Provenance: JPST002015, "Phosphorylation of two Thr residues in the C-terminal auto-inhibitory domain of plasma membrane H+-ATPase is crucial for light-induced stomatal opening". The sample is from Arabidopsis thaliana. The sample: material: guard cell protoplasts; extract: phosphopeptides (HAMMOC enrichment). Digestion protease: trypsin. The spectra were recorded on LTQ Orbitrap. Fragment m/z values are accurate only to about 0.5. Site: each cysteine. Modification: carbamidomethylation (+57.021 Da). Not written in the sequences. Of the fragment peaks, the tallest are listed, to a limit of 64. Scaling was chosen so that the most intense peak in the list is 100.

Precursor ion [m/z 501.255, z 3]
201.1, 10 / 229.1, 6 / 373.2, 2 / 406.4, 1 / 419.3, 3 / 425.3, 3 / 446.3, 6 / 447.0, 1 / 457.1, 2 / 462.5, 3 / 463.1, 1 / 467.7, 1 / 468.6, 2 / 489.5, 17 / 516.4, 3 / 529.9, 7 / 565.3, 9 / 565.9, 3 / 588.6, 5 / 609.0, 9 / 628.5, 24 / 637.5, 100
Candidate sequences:
  DLGSAS(+79.97)PPVARPVR [0.90]
Mods: phosphorylation on S6
Calculated monoisotopic mass: 1500.7450 Da
Explained intensity: 85%
Observed mass: 1500.743 Da
Matched peaks: 637.5 -> y12 2+; 628.5 -> y12-H2O 2+; 201.1 -> a2; 565.3 -> y10 2+; 609.0 -> y11 2+; 529.9 -> y9 2+; 446.3 -> y8 2+; 229.1 -> b2; 588.6 -> y12-H3PO4 2+; 425.3 -> y12 3+; 565.9 -> b12-H3PO4 2+; 516.4 -> y10-H3PO4 2+